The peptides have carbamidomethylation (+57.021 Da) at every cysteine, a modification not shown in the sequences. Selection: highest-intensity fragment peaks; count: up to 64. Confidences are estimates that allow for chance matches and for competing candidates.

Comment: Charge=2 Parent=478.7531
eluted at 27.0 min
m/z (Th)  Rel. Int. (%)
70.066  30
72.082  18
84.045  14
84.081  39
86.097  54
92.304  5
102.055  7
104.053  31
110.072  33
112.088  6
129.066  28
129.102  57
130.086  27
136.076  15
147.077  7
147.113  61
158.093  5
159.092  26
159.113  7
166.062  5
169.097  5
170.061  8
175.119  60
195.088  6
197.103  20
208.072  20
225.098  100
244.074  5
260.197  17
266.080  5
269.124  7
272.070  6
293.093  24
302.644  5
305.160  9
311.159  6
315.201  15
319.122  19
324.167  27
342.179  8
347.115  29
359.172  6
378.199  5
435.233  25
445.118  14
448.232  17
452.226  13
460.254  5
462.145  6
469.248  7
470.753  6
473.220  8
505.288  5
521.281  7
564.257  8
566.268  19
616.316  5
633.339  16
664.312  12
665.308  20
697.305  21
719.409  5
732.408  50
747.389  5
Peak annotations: 147.11 -> y1+ | 260.20 -> y2+ | 633.34 -> y5+ | 732.41 -> y6+ | 435.23 -> y7++ | 225.10 -> b2+ | 324.17 -> b3+ | 452.23 -> b4+ | 566.27 -> b5+ | 697.31 -> b6+ | 129.10 -> y1-H2O+ | 130.09 -> y1-NH3+ | 616.32 -> y5-NH3+ | 197.10 -> a2+ | 342.18 -> internal VQN | 359.17 -> internal NMI | 473.22 -> internal VQNM | 72.08 -> immonium V | 84.05 -> immonium Q-NH3 | 84.08 -> immonium K-NH3 | 86.10 -> immonium L/I | 104.05 -> immonium M | 110.07 -> immonium H
Matches: {"SHVQNMIK": "near certain"}
Mods: none | Molecular formula: C40H69N13O12S | Error: +0.7 ppm | Observed mass: 955.492 Da | Cleavage: one end was not made by the enzyme | Order taken from the database: none

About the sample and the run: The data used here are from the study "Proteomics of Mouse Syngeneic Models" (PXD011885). Sample organism: Mus musculus. Recorded for this sample: strain: CT26; tumor type: colorectal cancer; extract: membrane-enriched fraction. For digestion, trypsin was used. Spectra were acquired by HCD fragmentation; the instrument was Q Exactive.